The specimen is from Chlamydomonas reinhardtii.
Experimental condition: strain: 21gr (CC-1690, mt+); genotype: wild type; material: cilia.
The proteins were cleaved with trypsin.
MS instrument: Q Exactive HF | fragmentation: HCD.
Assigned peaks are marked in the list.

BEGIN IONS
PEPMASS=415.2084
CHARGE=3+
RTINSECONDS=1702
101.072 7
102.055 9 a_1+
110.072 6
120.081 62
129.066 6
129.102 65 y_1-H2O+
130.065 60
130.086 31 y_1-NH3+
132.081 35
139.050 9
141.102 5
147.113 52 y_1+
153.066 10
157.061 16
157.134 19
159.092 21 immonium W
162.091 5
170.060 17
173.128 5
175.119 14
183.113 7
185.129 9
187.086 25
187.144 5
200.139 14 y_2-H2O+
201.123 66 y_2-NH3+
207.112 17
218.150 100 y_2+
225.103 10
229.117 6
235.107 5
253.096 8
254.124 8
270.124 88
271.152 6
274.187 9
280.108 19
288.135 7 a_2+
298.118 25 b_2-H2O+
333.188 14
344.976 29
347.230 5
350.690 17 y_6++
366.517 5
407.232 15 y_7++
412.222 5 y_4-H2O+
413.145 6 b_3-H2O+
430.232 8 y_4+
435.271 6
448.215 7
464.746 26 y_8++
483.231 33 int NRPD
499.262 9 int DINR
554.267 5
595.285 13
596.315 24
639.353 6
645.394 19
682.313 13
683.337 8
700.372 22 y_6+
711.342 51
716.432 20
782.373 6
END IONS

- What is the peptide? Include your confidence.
  EWDINRPDAK, secure, 99%

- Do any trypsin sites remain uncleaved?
  There are none.

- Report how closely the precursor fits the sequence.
  The calculated m/z equals 415.2070; accordingly, the error equals +3.3 ppm.

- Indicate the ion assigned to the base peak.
  m/z 218.150 is assigned as y_2+, that is, the last 2 residues (AK), charge 1+.